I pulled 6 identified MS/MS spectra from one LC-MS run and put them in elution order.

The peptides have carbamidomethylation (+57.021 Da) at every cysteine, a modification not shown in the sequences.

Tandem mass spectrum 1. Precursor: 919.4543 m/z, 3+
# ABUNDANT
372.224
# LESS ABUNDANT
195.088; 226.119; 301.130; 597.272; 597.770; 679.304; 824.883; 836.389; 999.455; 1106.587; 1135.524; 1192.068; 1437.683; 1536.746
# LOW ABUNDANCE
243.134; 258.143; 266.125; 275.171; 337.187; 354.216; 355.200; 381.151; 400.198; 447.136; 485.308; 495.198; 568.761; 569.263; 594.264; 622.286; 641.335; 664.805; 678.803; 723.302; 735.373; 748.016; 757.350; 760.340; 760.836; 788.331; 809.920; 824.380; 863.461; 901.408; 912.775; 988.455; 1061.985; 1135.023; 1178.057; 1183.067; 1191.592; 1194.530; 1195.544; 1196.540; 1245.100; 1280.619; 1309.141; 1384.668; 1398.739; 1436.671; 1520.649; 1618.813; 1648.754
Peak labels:
195.088  b2
226.119  int PQ
243.134  int EI
258.143  y2-17
266.125  b3
275.171  y2
301.130  int YH
354.216  y3-18
355.200  y3-17
372.224  y3
381.151  b4
485.308  y4
495.198  b5
568.761  b10^2
569.263  b10^2 M+1
594.264  b6
597.272  b11^2
597.770  b11^2 M+1
622.286  int PTEFF
678.803  b12^2
679.304  b12^2 M+1
723.302  b7
735.373  int PTEFFI
760.340  b13^2
760.836  b13^2 M+1
824.380  b14^2
824.883  b14^2 M+1
836.389  b8
912.775  precursor-17^3
999.455  b9
1106.587  y9
1135.023  b19^2
1135.524  b19^2 M+1
First choice: HGADNVEIYHGYYKPTEFFIPQK picked at isotope +3
Chance of being right: 0.99
Modified residues: none | Explained intensity: 65% | Bond coverage: 16 of 22 | Organism: Psylliodes chrysocephalus | Stretches of unproven order: H1-G2, P15-F19, Q22-K23

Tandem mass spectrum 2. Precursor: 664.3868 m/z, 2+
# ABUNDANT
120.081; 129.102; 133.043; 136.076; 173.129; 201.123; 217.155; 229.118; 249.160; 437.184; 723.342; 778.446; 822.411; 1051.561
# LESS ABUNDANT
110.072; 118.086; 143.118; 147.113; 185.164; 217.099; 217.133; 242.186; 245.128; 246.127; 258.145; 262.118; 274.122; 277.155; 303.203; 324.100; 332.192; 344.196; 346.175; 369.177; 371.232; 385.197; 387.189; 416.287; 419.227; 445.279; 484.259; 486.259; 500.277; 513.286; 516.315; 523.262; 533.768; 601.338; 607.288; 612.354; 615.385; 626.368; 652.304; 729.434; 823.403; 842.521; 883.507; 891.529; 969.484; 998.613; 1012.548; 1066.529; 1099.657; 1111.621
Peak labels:
118.086  y1
201.123  a2
217.155  y2
229.118  b2
258.145  int TGV
369.177  b4-18
371.232  int TGVL
387.189  b4
484.259  int PGMVV
486.259  b5
601.338  y6
729.434  y7
842.521  y8
998.613  y10
1012.548  b10
1099.657  y11
1111.621  b11
First choice: VETGVLKPGMVVV
Chance of being right: 0.99
Modified residues: none | Explained intensity: 27% | Bond coverage: 9 of 12 | Organism: Psylliodes chrysocephalus | Stretches of unproven order: V1-E2, P8-M10

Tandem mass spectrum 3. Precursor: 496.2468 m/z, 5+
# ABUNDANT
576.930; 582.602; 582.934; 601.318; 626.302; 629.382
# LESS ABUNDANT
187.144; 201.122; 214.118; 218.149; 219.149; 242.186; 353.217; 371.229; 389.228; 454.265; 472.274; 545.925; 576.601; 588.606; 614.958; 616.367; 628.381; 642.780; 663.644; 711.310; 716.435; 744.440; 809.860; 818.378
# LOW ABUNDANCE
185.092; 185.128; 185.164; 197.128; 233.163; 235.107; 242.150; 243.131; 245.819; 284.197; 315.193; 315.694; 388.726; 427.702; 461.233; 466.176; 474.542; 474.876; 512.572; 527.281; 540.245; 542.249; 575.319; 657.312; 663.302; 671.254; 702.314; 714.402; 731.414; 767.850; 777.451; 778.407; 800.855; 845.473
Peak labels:
201.122  y2-17
218.149  y2
242.150  int LQ
242.186  b2
243.131  int LE
353.217  b3-18
371.229  b3
427.702  y7^2
454.265  b4-18
461.233  y4
472.274  b4
474.542  y12^3
474.876  y12^3 M+1
545.925  y14^3
588.606  y15^3
601.318  b5
626.302  y16^3
642.780  y11^2
702.314  y12-18^2
711.310  y12^2
714.402  b6
767.850  y13^2
809.860  y14-17^2
818.378  y14^2
First choice: KLETELQTLHSDLDELLNEAK and a calcium ion in place of two protons (+37.947 Da), position not fixed by the fragments
Chance of being right: 0.90
Organism: Psylliodes chrysocephalus

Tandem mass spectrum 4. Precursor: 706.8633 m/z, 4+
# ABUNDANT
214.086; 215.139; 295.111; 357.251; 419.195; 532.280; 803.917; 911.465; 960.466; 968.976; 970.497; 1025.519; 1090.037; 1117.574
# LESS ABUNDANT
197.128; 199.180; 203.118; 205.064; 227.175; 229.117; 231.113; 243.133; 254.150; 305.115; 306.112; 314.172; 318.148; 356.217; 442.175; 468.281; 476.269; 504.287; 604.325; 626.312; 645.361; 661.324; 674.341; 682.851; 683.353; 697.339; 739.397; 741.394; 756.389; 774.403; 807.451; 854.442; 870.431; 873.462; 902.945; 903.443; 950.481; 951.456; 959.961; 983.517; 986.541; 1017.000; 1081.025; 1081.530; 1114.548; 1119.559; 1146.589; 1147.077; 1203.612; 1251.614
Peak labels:
197.128  b2-18
199.180  int LL-28
205.064  int GM(ox)
215.139  b2
227.175  int LL
229.117  int ID
243.133  int LE
254.150  b3-18
306.112  int TGM(ox)
318.148  int GM(ox)L
356.217  int LLE
419.195  b4
468.281  b5-64
476.269  y4
504.287  a5
532.280  b5
604.325  y5
626.312  y10^2
645.361  b6
674.341  y11-17^2
682.851  y11^2
683.353  y11^2 M+1
739.397  y12^2
741.394  y6
756.389  b7-18
774.403  b7
803.917  y13^2
854.442  y14^2
870.431  y7
902.945  y15-17^2
903.443  y15-17^2 M+1
911.465  y15^2
959.961  y16-18^2
960.466  y16-17^2
968.976  y16^2
983.517  y8
1017.000  y17-17^2
1025.519  y17^2
1081.025  y18-18^2
1081.530  y18-17^2
1090.037  y18^2
1114.548  y9
1146.589  y19^2
1251.614  y10
First choice: ITGM(ox)LLEIDNTELLHMLEHQESLK picked at isotope +1
Chance of being right: 0.99
Modified residues: oxidation on M4 | Explained intensity: 67% | Bond coverage: 18 of 23 | Organism: Psylliodes chrysocephalus | Stretches of unproven order: I1-T2, G3-M4, E21-K24

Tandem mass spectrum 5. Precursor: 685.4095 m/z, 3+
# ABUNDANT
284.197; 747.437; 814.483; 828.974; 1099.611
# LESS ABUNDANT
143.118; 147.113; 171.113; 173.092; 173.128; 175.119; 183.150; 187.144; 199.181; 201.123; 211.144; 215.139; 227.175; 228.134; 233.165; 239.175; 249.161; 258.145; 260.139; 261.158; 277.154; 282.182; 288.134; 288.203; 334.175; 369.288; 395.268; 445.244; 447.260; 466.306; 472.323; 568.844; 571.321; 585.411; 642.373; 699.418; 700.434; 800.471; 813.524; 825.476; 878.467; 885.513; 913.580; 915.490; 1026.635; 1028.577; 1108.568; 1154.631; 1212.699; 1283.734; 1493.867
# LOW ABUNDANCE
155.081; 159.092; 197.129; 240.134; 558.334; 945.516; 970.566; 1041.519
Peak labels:
143.118  a2
155.081  int GP
171.113  b2
175.119  y1
183.150  int PL-28
199.181  int II-28
211.144  int PL
227.175  int II
249.161  int IY-28
277.154  int IY
282.182  int PLA
284.197  b3
288.203  y2
395.268  int PLAI
445.244  int YPLA
447.260  int GIIY
466.306  int PLAIA
571.321  y5
642.373  y12^2
699.418  y6
747.437  y14^2
800.471  y7
828.974  y15^2
885.513  y16^2
915.490  y8
970.566  y18^2
1028.577  y9
1099.611  y10
1212.699  y11
1283.734  y12
1493.867  y14
First choice: IGIIYPLAIALDTKGPEIR picked at isotope +1
Chance of being right: 0.99
Modified residues: none | Explained intensity: 60% | Bond coverage: 15 of 18 | Organism: Psylliodes chrysocephalus | Stretches of unproven order: P6-L7, G15-E17

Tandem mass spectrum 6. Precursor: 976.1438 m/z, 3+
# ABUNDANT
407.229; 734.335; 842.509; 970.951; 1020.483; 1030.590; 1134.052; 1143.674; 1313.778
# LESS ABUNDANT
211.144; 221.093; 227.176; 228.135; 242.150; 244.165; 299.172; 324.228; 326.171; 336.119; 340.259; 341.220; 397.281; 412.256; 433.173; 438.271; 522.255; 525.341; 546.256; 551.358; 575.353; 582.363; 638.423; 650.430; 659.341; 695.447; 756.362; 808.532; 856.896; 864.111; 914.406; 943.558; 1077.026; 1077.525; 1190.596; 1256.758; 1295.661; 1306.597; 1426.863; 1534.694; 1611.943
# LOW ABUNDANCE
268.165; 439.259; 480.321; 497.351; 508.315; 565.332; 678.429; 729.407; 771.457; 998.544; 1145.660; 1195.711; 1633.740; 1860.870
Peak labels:
221.093  b2
324.228  int PLL
326.171  int DPL
336.119  b3
341.220  int LLN
407.229  y3
433.173  b4
438.271  int PLLN
439.259  int DPLL
522.255  y4
546.256  b5
551.358  int PLLNL
659.341  b6
734.335  y6
756.362  b7-17
856.896  y14^2
864.111  y22^3
914.406  y15^2
970.951  y16^2
1020.483  y17^2
1077.026  y18^2
1077.525  y18^2 M+1
1134.052  y19^2
1190.596  y20^2
1295.661  y22^2
First choice: GYDPLLNLVLDNTSEYLRDPDDPYK picked at isotope +1
Chance of being right: 0.99
Modified residues: none | Explained intensity: 39% | Bond coverage: 13 of 24 | Organism: Psylliodes chrysocephalus | Stretches of unproven order: G1-Y2, N12-D19, P20-D21, P23-K25

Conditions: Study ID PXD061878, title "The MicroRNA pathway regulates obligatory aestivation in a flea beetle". The sample was taken from Psylliodes chrysocephalus. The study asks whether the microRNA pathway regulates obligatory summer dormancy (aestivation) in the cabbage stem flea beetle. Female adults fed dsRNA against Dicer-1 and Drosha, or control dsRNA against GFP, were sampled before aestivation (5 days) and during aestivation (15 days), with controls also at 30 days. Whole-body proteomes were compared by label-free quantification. Whole bodies of four females pooled, urea/thiourea extraction, chloroform/methanol precipitation, trypsin digestion in RapiGest, C18 StageTip cleanup; nano-LC reversed phase on Q Exactive HF, data-dependent top-10 HCD, label-free quantification in MaxQuant. The sample: material: whole body, adult females (pool of 4). Cleaved with trypsin. The fragmentation method was HCD.